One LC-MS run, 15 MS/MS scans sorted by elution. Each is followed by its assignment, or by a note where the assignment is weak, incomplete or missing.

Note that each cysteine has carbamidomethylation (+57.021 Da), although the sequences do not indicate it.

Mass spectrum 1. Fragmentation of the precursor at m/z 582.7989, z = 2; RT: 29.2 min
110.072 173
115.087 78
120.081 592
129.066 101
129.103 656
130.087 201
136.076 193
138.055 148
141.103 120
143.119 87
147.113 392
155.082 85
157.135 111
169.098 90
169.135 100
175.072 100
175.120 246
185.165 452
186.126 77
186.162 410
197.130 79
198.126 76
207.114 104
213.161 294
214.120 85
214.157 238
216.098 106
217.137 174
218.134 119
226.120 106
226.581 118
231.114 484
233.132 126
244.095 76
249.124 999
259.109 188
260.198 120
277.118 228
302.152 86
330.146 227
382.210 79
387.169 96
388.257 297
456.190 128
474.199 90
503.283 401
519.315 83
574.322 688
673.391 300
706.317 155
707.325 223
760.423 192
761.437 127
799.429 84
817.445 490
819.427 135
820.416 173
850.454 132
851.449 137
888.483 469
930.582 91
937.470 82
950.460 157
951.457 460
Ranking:
  EFAGSVAN(deam)GALK (99%)
PTMs: deamidation on N8 | Cleavages seen: 9 of 11 | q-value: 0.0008 | Residues the ladder does not order: E1-F2, G9-A10
Assignments:
120.081  imm(F)
129.066  internal-AG
129.103  y1-18
130.087  y1-17
147.113  y1
216.098  internal-AGS
244.095  internal-AN(deam)G
249.124  a2
259.109  b2-18
260.198  y2
277.118  b2
330.146  b3-18
387.169  b4-18
388.257  y4
474.199  b5-18
503.283  y5
574.322  y6
673.391  y7
760.423  y8
799.429  y9-18
817.445  y9
888.483  y10

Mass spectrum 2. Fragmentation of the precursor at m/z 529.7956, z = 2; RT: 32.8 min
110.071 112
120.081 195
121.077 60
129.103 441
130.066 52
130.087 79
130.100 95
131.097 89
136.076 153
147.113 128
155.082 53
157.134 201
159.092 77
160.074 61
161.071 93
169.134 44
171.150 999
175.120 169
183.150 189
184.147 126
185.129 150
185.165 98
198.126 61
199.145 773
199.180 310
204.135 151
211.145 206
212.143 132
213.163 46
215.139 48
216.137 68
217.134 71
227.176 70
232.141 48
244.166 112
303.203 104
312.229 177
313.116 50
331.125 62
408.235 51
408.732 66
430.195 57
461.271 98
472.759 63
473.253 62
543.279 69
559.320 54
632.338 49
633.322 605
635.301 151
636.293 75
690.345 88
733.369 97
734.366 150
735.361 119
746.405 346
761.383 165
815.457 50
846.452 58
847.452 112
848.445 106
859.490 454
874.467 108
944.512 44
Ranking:
  ALLAEDASLR (70%)
  VVLNGDSAVGK (15%)
Assignments (top candidate):
157.134  a2
175.120  y1
185.129  b2
690.345  y6
761.383  y7
874.467  y8

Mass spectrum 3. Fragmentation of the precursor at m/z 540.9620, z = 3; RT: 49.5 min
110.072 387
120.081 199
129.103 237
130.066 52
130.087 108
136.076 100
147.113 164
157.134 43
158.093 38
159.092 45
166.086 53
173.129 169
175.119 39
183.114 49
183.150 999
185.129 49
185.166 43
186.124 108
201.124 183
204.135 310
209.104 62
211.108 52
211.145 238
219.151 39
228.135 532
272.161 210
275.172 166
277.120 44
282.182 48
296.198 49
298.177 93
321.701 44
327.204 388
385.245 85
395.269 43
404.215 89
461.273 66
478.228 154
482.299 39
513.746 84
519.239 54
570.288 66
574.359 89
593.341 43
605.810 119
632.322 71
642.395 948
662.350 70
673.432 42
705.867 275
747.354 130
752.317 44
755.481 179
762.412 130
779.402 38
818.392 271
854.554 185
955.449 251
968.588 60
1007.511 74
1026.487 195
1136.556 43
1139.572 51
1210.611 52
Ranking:
  PLSLALAHADIDEAGK (99%)
PTMs: none | Cleavages seen: 15 of 15 | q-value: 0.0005 | Residues the ladder does not order: none
Assignments:
110.072  imm(H)
129.103  y1-18
130.087  y1-17
147.113  y1
157.134  internal-LA-28
173.129  internal-LS-28
183.114  internal-LS-18
183.150  a2
185.129  internal-LA
186.124  y2-18
201.124  internal-LS
204.135  y2
209.104  internal-AH
211.145  b2
272.161  internal-SLA
275.172  y3
298.177  b3
385.245  internal-LSLA
404.215  y4
478.228  y9^2
482.299  b5
513.746  y10^2
519.239  y5
570.288  y11^2
605.810  y12^2
632.322  y6
662.350  y13^2
705.867  y14^2
747.354  y7
762.412  y15^2
818.392  y8
955.449  y9
1026.487  y10
1139.572  y11
1210.611  y12

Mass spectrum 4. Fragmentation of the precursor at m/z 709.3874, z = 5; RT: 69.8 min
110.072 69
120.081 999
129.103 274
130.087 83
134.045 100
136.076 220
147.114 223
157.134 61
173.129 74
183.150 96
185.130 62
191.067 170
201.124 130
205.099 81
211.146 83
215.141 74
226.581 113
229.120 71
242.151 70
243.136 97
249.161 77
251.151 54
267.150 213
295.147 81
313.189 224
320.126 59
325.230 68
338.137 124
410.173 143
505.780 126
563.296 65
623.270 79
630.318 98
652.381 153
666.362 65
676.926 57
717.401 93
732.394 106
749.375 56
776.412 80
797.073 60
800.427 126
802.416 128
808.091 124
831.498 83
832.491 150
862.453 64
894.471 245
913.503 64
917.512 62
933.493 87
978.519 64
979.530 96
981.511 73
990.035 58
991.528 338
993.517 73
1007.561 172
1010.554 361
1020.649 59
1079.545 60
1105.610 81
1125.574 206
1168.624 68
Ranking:
  SNIHTLLDLLNNSQEDLIKIEHFHVEDVKK via the M+1 peak (50%)
Assignments:
110.072  imm(H)
120.081  imm(F)
129.103  y1-18
130.087  y1-17
147.114  y1
666.362  b6
808.091  y20^3
894.471  b8
981.511  y16-17^2
990.035  y16^2
1007.561  b9

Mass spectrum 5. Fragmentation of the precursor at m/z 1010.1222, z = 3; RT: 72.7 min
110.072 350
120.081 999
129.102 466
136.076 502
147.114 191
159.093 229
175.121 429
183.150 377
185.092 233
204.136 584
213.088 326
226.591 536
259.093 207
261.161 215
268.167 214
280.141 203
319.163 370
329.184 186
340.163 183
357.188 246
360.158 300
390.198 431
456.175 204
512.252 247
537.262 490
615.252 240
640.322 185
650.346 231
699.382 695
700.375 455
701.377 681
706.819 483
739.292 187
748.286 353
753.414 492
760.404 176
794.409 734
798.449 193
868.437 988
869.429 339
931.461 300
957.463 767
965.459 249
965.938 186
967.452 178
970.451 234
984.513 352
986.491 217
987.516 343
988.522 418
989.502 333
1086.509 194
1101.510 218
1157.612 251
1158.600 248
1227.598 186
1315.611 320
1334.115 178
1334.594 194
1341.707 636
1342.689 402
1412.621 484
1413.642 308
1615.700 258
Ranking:
  KNNPWLDPFDSGEDPDNEYGSLFADGK via the M+1 peak (99%)
PTMs: none | Cleavages seen: 15 of 26 | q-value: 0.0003 | Residues the ladder does not order: K1-N3, P4-W5, P8-D10, S11-D14, P15-N17, G20-S21
Assignments:
120.081  imm(F)
129.102  y1-18
136.076  imm(Y)
147.114  y1
159.093  imm(W)
185.092  internal-DP-28
204.136  y2
213.088  internal-DP
261.161  internal-LF
319.163  y3
340.163  b3-17
357.188  b3
390.198  y4
456.175  internal-PDNE
512.252  internal-PWLD
537.262  y5
640.322  b5
650.346  y6
706.819  y13^2
753.414  b6
794.409  y8
868.437  b7
957.463  y9
1086.509  y10
1227.598  b10
1412.621  y13
1615.700  b14

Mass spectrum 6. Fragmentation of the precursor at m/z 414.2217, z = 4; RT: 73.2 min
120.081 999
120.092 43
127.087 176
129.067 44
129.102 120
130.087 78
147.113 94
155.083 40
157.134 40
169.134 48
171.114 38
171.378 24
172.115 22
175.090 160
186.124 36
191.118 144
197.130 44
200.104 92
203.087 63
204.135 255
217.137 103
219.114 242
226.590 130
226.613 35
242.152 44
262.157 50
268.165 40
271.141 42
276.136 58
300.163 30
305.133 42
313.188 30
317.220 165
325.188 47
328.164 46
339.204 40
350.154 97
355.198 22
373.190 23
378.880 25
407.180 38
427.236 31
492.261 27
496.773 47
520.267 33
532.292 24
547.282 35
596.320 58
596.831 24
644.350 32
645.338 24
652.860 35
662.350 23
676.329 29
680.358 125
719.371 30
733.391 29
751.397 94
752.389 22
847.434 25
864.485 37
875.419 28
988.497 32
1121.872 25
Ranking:
  FAMLGAAGAIAPEILGK plus an aluminium ion in place of three protons (+23.958 Da), site not determined (90%)
Assignments:
120.081  imm(F)
129.067  internal-GA
129.102  y1-18
130.087  y1-17
147.113  y1
171.114  internal-LG
175.090  internal-AM-28
186.124  y2-18
191.118  a2
200.104  internal-GAA
203.087  internal-AM
204.135  y2
219.114  b2
242.152  internal-LGA
271.141  internal-AAGA
313.188  internal-LGAA
317.220  y3
350.154  b3
373.190  internal-AMLG
496.773  y10^2
532.292  y11^2
596.320  y13^2
644.350  y14-17^2
652.860  y14^2
662.350  y6-18
680.358  y6
733.391  y7-18
751.397  y7
864.485  y8

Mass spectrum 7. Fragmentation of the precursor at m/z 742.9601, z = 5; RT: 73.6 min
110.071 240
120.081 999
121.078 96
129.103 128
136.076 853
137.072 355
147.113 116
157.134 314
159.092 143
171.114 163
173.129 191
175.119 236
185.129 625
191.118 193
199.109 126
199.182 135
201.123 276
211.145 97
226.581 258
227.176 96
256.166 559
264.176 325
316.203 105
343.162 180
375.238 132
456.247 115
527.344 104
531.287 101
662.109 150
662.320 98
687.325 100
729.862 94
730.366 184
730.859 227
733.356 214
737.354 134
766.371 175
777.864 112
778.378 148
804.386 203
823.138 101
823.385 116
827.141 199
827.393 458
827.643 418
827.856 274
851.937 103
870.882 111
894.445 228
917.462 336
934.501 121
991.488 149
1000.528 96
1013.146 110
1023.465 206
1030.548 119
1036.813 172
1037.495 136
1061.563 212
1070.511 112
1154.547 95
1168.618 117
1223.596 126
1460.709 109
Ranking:
  LAAFPTACALEMVHAASLIHDDLPCMDDDPVRR via the M+3 peak (60%)
Assignments:
110.071  imm(H)
120.081  imm(F)
157.134  a2
175.119  y1
185.129  b2
256.166  b3
264.176  y4^2
527.344  y4
687.325  y11^2
778.378  y20^3
870.882  y14^2

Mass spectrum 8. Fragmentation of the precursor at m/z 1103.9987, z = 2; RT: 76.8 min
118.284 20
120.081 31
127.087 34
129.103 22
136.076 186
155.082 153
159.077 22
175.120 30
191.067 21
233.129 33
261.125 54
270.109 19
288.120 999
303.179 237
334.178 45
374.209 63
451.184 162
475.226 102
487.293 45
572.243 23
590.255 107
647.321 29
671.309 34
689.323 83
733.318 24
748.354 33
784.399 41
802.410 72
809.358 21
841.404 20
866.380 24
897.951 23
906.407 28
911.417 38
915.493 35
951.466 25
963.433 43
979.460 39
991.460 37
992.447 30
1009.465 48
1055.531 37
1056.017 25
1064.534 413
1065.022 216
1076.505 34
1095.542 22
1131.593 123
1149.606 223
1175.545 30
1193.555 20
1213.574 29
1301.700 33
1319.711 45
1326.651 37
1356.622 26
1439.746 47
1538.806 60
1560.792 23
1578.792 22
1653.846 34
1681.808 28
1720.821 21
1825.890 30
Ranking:
  YLGPFSENTPSYLTGEYPGD (90%)
PTMs: none | Cleavages seen: 7 of 19 | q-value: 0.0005 | Residues the ladder does not order: Y1-G3, P4-T9, P10-S11, L13-E16, G19-D20
Assignments:
120.081  imm(F)
136.076  imm(Y)
191.067  y2
270.109  y3-18
288.120  y3
334.178  b3
451.184  y4
647.321  b6-18
991.460  b9-18
992.447  b9-17
1009.465  b9
1175.545  b11-18
1193.555  b11
1356.622  b12

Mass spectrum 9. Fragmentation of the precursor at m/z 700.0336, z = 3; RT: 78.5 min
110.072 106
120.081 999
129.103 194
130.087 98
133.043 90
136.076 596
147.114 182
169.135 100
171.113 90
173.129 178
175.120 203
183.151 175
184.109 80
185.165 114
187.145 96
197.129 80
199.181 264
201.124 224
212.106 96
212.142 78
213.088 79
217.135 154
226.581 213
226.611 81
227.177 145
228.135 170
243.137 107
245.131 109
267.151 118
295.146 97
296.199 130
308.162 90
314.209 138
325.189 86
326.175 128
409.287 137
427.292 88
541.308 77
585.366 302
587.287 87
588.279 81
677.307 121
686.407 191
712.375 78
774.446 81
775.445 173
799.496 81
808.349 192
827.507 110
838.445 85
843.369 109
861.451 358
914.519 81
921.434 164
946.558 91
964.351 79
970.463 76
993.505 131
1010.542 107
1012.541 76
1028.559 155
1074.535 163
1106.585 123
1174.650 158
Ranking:
  VQQYCYLLNDLTPDLLK via the M+2 peak (98%)
PTMs: only the fixed ones | Cleavages seen: 8 of 16 | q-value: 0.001 | Residues the ladder does not order: V1-Q2, Q3-L8, P13-D14
Assignments:
129.103  y1-18
130.087  y1-17
133.043  imm(C(cam))
136.076  imm(Y)
147.114  y1
187.145  y3^2
228.135  b2
326.175  internal-PDL
585.366  y5
686.407  y6
799.496  y7
914.519  y8
1010.542  y9-18
1028.559  y9

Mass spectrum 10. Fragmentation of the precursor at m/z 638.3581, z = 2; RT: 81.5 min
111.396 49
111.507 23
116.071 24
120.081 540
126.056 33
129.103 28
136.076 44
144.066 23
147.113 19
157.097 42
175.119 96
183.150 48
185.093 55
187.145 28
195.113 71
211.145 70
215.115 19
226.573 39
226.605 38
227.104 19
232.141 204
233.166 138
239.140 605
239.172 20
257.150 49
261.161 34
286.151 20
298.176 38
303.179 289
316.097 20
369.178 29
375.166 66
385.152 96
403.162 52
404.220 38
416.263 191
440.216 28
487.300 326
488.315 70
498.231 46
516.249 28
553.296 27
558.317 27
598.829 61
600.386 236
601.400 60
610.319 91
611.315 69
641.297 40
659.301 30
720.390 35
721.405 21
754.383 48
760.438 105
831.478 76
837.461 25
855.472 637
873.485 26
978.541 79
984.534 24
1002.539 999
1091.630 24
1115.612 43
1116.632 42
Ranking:
  SPIFAGSTGGLLR (35%)
Assignments:
120.081  imm(F)
157.097  a2
175.119  y1
185.093  b2
298.176  b3
760.438  y8
831.478  y9
978.541  y10
1091.630  y11

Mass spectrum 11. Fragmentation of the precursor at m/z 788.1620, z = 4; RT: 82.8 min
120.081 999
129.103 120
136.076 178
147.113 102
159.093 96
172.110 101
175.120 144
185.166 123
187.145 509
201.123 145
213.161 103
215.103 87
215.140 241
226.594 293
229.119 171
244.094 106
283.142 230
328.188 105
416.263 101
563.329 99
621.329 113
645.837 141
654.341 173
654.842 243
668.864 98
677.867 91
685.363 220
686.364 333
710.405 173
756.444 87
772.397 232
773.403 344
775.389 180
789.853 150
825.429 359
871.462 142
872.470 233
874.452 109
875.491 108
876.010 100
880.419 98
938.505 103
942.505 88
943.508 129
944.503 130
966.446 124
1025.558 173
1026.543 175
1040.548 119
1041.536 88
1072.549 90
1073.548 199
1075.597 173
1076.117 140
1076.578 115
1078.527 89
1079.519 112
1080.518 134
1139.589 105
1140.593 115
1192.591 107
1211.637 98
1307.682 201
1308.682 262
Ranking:
  TDKIKDEDIVTLVD(-h2o)QFPGQSIDFFGALR (10%)
  TD(-h2o)KIKDEDIVTLVDQFPGQSIDFFGALR (5%)
  TDKIKD(-h2o)EDIVTLVDQFPGQSIDFFGALR (5%)
  TDKIKDED(-h2o)IVTLVDQFPGQSIDFFGALR (5%)
Assignments (top candidate):
120.081  imm(F)
175.120  y1
283.142  internal-PGQ
328.188  internal-DIV
416.263  y4
563.329  y5
645.837  y12-17^2
654.341  y12^2
654.842  y12^2 M+1
677.867  b12-17^2
686.364  b12^2
710.405  y6
825.429  y7
938.505  y8
1025.558  y9
1139.589  b10-18
1140.593  b10-17
1192.591  y11-18
1307.682  y12
1308.682  y12 M+1

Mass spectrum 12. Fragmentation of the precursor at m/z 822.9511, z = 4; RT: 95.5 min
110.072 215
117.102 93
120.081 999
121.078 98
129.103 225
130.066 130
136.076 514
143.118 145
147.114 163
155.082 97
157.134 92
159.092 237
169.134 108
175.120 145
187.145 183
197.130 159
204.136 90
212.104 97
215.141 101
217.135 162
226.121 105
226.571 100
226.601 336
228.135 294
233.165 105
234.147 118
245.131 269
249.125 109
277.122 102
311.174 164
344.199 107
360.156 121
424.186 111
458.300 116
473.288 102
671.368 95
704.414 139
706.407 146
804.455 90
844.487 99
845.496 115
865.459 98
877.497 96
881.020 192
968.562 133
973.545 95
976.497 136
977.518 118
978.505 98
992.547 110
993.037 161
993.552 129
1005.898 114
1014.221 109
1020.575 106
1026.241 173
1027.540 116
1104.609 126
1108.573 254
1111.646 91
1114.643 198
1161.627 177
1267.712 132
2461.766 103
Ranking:
  KIVDQSVQEYLTEFLELHPDILESIISK via the M+2 peak (90%)
PTMs: none | Cleavages seen: 6 of 27 | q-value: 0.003 | Residues the ladder does not order: K1-E9, Y10-L11, T12-E13, F14-H18, P19-I26
Assignments:
110.072  imm(H)
120.081  imm(F)
129.103  y1-18
136.076  imm(Y)
147.114  y1
234.147  y2
877.497  y15^2
992.547  y17^2
1027.540  b9
1114.643  y10

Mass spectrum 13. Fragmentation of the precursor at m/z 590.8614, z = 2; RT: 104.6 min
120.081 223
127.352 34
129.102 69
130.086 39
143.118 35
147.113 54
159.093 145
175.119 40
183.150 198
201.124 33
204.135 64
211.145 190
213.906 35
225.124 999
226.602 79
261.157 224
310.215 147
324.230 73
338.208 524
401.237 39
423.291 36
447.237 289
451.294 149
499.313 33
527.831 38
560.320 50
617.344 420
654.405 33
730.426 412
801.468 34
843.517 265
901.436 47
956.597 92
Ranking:
  (fo)-VPLILGIWGGK (90%)
PTMs: formylation on the N-terminus | Cleavages seen: 9 of 10 | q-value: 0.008 | Residues the ladder does not order: V1-P2
Assignments:
129.102  y1-18
130.086  y1-17
147.113  y1
159.093  imm(W)
183.150  internal-PL-28
204.135  y2
211.145  internal-PL
225.124  b2
261.157  y3
310.215  a3
324.230  internal-PLI
338.208  b3
447.237  y4
451.294  b4
560.320  y5
617.344  y6
730.426  y7
843.517  y8
956.597  y9

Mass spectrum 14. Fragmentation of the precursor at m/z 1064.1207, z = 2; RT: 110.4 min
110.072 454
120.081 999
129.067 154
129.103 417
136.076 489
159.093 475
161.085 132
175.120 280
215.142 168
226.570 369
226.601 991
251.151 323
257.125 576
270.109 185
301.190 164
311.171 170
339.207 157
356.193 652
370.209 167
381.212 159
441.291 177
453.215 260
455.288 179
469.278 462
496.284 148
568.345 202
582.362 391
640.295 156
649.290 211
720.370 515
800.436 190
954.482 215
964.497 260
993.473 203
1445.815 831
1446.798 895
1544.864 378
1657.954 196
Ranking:
  GAQVLIVPELVDFVVTALDK via the M+1 peak (90%)
PTMs: none | Cleavages seen: 6 of 19 | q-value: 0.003 | Residues the ladder does not order: G1-A2, P8-K20
Assignments:
120.081  imm(F)
129.067  b2
129.103  y1-18
257.125  b3
356.193  b4
469.278  b5
582.362  b6
1445.815  y13
1544.864  y14
1657.954  y15

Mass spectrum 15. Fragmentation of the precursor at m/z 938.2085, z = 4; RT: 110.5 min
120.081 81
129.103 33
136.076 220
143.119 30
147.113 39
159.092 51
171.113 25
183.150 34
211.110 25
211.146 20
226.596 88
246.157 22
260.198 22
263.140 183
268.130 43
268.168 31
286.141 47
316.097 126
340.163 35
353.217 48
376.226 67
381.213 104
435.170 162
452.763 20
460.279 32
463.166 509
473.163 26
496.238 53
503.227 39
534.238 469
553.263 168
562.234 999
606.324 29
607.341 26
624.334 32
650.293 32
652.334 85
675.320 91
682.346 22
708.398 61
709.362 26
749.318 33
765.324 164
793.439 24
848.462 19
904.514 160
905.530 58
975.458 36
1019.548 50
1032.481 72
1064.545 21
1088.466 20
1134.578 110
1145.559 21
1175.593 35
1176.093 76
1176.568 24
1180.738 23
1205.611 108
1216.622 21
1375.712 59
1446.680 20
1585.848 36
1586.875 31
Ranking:
  IN(-nh3)GLDGVGEGNDLYPGGQYFDPLGLADDPVTFAELK (70%)
Assignments:
120.081  imm(F)
129.103  y1-18
136.076  imm(Y)
147.113  y1
211.110  b2
260.198  y2
268.130  b3
268.168  internal-PLG
286.141  internal-GLD
340.163  internal-PGGQ
353.217  a4
381.213  b4
452.763  y8^2
460.279  y4
496.238  b5
503.227  internal-PGGQY
553.263  b6
607.341  y5
624.334  a7
650.293  internal-PGGQYF
652.334  b7
708.398  y6
709.362  b8
793.439  y15^2
904.514  y8
1019.548  y9
1134.578  y10
1175.593  y22^2
1176.093  y22^2 M+1
1205.611  y11
1375.712  y13
1585.848  y15

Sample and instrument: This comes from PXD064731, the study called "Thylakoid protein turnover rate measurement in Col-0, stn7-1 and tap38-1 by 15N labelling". The material is from Arabidopsis thaliana. Sample details: strain: Col-0; genotype: wild type; treatment: 15N metabolic labelling. The digest was prepared with trypsin. How were the spectra acquired? On Orbitrap Exploris 240, using HCD.